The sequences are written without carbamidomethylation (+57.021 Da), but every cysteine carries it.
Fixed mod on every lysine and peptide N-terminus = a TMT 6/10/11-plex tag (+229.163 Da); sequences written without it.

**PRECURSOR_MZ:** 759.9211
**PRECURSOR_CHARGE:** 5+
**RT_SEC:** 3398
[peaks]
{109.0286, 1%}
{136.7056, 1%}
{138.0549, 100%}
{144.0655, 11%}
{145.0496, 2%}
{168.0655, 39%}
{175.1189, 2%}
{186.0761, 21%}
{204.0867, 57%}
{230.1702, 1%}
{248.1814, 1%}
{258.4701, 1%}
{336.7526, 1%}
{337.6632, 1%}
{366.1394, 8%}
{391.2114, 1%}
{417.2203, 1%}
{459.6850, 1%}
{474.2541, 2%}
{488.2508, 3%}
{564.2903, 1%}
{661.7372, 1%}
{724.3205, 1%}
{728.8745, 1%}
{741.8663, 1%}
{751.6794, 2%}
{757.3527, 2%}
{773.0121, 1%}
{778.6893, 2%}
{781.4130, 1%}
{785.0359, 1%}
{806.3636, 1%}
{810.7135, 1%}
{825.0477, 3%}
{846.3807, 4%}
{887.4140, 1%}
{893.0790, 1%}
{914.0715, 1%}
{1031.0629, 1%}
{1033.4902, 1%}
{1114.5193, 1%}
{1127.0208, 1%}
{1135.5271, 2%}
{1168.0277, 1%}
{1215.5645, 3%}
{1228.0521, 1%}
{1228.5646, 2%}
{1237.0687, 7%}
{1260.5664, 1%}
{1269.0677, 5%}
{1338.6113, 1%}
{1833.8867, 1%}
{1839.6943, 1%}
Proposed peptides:
* RHEEGHM[Oxidation]LN[Glycan:HexNAc4Hex4]CTCFGQGR via the M+1 peak | good
Theoretical neutral mass: 3793.5703 Da
Explained intensity: 82%
Cleavages seen: 6 of 16
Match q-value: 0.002
Order not fixed by the main ion series: R1-E4, G5-H6, M7-T11, G14-G16
Assignments:
- HexNAc fragment oxonium, 138.05
- HexNAc fragment oxonium, 144.07
- HexNAc-2H2O oxonium, 168.07
- y1, 175.12
- HexNAc-H2O oxonium, 186.08
- HexNAc oxonium, 204.09
- tag ion, 230.17
- HexHexNAc oxonium, 366.14
- b4++, 391.21
- y4, 417.22
- b6++, 488.25
- y5, 564.29
- y6, 724.32
- Y0+++, 778.69
- b4, 781.41
- Y1+++, 846.38
- Y2+++, 914.07
- Y1++, 1269.07

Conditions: The sample analysed here came from Mus musculus. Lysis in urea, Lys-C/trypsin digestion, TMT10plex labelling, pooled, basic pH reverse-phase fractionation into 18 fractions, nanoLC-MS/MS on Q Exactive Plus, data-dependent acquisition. Sample conditions: material: primary lung fibroblasts; tmt channels: control, hypoosmotic, hyperosmotic, low temperature, high temperature (duplicates) mixed in one run. Enzymatic digestion was performed using trypsin. Ion dissociation was performed by HCD.